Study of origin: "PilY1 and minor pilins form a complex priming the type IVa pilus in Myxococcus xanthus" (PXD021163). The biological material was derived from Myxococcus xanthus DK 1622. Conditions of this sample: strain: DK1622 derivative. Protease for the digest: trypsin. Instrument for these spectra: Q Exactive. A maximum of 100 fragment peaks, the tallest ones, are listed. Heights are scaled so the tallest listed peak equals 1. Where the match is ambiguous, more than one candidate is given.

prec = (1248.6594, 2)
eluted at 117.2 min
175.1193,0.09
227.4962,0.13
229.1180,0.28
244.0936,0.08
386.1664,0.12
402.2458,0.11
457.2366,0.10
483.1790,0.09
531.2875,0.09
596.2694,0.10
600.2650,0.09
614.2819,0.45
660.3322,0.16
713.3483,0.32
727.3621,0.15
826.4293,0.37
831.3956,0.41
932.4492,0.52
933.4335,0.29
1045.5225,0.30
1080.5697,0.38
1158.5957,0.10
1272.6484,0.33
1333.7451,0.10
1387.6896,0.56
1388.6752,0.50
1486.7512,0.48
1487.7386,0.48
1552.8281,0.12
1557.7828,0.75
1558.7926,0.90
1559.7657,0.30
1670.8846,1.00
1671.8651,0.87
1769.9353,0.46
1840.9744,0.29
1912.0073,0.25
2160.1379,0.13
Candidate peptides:
- LLDDGAAAVIAVDNLITGNEENLR (0.90)
Modifications: none
Elemental formula: C106H178N30O39
Theoretical neutral mass: 2495.2867 Da
Mass error: +7.0 ppm
Bond coverage: 16 of 23
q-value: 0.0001
Protein match: NAD-dependent epimerase/dehydratase family protein (MXAN_3506, Q1D6M3)
Taxon: Myxococcus xanthus
Neutral mass: 2495.304 Da
Order not fixed by the main ion series: L1-A6, G18-N19, N22-L23
Ions assigned: y1 at 175.1193 | y3 at 402.2458 | y4 at 531.2875 | y5 at 660.3322 | y7 at 831.3956 | y8 at 932.4492 | y9 at 1045.5225 | y10 at 1158.5957 | y11 at 1272.6484 | y12 at 1387.6896 | y13 at 1486.7512 | y14 at 1557.7828 | y15 at 1670.8846 | y16 at 1769.9353 | y17 at 1840.9744 | y18 at 1912.0073 | b8 at 727.3621 | b9 at 826.4293 | int(LD) at 229.1180 | int(NE) at 244.0936 | y14 isotope at 1558.7926